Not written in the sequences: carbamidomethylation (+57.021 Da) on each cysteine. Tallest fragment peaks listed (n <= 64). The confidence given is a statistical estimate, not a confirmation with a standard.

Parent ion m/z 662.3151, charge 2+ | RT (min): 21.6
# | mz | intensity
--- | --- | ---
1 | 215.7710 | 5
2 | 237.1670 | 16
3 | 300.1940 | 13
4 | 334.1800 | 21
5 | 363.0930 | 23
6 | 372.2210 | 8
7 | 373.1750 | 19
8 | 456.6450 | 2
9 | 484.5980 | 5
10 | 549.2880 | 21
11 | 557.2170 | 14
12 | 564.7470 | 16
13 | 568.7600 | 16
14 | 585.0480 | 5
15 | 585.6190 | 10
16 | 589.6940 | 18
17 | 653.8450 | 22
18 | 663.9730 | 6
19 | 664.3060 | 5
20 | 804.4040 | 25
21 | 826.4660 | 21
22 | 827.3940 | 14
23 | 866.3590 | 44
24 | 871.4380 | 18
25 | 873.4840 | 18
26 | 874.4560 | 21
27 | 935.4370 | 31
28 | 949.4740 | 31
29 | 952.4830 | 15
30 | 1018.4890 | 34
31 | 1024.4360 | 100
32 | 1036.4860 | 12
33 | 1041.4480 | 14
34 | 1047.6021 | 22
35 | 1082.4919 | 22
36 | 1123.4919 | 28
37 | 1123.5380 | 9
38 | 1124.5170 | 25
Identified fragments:
m/z 549.29: y4
m/z 664.31: y5
m/z 866.36: y7
m/z 1024.44: y9
m/z 1123.49: y10
m/z 300.19: b3
m/z 372.22: y3-17
Peptide matches:
1. SLVSASDDCTLR, probability 0.90
Elemental formula: C52H90N16O22S
Theoretical neutral mass: 1322.6136 Da
Error: +1.5 ppm
Intensity explained: 29%
Bond coverage: 5 of 11
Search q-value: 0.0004
Species: Chlamydomonas reinhardtii
Precursor neutral mass: 1322.616 Da
Residues whose order the peaks leave open: S1-L2, S4-A5, S6-D7, C9-R12

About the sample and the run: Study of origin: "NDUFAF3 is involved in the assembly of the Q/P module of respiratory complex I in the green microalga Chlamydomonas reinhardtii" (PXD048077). Biological source: Chlamydomonas reinhardtii. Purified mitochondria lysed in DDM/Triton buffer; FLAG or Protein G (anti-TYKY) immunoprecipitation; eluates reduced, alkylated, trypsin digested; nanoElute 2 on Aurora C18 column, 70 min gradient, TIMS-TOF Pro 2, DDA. Conditions of this sample: material: purified mitochondria; extract: immunoprecipitation eluate. Proteins were proteolysed with trypsin. Spectrometer: Q Exactive.